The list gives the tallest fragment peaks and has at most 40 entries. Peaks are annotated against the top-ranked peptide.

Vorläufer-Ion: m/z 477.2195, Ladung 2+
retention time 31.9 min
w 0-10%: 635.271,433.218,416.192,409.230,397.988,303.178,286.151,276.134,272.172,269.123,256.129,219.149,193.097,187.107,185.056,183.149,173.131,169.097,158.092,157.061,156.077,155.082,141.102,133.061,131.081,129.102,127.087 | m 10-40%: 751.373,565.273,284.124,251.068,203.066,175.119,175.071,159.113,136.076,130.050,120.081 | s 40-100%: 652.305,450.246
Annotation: 175.119 [y1+ +R] | 303.178 [y2+ +Q] | 450.246 [y3+ +F] | 565.273 [y4+ +D] | 652.305 [y5+ +S] | 751.373 [y6+ +V] | 203.066 [b2+ +DS] | 158.092 [y1-NH3+] | 286.151 [y2-NH3+] | 433.218 [y3-NH3+] | 185.056 [b2-H2O+] | 284.124 [b3-H2O+] | 175.071 [a2+] | 159.113 [internal SV-CO] | 169.097 [internal SV-H2O] | 187.107 [internal SV] | 276.134 [internal FQ] | 120.081 [imm. F]
Ranking: {"DSVSDFQR": "almost certain"}
Elemental formula: C39H60N12O16 | Monoisotopic mass: 952.4250 Da | Bond coverage: 6 of 7 | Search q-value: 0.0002 | Observed mass: 952.424 Da

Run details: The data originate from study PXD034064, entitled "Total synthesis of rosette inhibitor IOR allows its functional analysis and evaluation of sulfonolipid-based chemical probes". Enzyme used for proteolysis: trypsin.